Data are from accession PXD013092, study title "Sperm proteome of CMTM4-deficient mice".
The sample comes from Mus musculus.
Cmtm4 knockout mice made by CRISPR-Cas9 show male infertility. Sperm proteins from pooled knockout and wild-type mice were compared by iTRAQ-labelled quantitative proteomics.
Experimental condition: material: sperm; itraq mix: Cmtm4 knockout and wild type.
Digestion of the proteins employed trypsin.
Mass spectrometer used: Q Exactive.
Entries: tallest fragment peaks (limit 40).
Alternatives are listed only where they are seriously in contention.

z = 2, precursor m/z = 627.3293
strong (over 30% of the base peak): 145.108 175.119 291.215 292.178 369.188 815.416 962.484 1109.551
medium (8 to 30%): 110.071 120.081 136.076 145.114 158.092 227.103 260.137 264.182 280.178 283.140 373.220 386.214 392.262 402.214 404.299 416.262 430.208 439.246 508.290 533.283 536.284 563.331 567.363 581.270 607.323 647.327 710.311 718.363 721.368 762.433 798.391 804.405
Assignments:
175.119 y1 +R
386.214 y3 +PN
533.283 y4 +F
647.327 y5 +N
718.363 y6 +A
815.416 y7 +P
962.484 y8 +F
292.178 b1 +[iTRAQ4plex]-F
439.246 b2 +F
158.092 y1-NH3
369.188 y3-NH3
798.391 y7-NH3
264.182 a1
283.140 internal PAN
430.208 internal FPAN
120.081 imm(F)
145.108 tag ion
Peptide call: [iTRAQ4plex]-FFPANFPNR (confident, 99%)
Modified residues: an iTRAQ 4-plex tag on the N-terminus
Matched intensity: 51%
Bond coverage: 7 of 8